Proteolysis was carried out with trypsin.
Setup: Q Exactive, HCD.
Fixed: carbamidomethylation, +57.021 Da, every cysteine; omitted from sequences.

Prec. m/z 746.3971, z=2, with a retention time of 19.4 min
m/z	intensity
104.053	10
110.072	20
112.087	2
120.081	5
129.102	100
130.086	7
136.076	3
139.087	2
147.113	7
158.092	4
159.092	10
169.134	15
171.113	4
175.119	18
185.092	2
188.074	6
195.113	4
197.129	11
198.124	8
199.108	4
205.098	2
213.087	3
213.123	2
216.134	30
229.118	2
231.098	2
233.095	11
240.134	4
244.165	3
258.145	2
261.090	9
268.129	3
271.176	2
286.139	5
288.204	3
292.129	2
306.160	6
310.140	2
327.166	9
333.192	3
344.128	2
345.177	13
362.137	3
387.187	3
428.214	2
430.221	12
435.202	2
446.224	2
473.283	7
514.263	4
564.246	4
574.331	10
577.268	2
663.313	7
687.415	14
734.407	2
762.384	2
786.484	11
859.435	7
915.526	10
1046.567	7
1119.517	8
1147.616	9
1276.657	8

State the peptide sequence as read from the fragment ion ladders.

Given a precursor m/z of 746.3971 and a charge of 2+, the neutral mass equals 1490.780 Da.

The y ions, taken from the C-terminus, build up from water plus a proton (19.018):
y1 175.119: +156.101 = R
y2 288.204: +113.085 = L/I
y4 473.283: +185.079 = a gap that fits A + N, or G + Q (order open)
y5 574.331: +101.048 = T
y6 687.415: +113.084 = L/I
y7 786.484: +99.069 = V
y8 915.526: +129.042 = E
y9 1046.567: +131.041 = M
y10 1147.616: +101.049 = T
y11 1276.657: +129.041 = E
Difference between MH+ and the last y ion: 215.13 = a gap that fits K + S (order open)

From the N-terminus, the b series, with one proton (1.007) as its origin:
b2 216.134: +215.127 = a gap that fits K + S (order open)
b3 345.177: +129.043 = E
b4 446.224: +101.047 = T
b5 577.268: +131.044 = M

That gives <gap 215.127>ETMEVLT<gap 185.079>LR; these steps do not settle the rest. L = Leu or Ile.

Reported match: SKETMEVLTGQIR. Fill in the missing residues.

215.127 = SK (calculated 215.127)
185.079 = GQ (calculated 185.080)
The peptide's calculated mass is 1490.776 Da.

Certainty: almost certain
Annotated peaks:
216.134,b2
175.119,y1
687.415,y6
345.177,b3
786.484,y7
915.526,y8
574.331,y5
104.053,imm M
327.166,b3-H2O
1147.616,y10
198.124,b2-H2O
1276.657,y11
473.283,y4
1046.567,y9
199.108,b2-NH3
158.092,y1-NH3
362.137,ETM internal
288.204,y2
446.224,b4
344.128,ETM-H2O internal
112.087,imm R-NH3
271.176,y2-NH3
577.268,b5
428.214,b4-H2O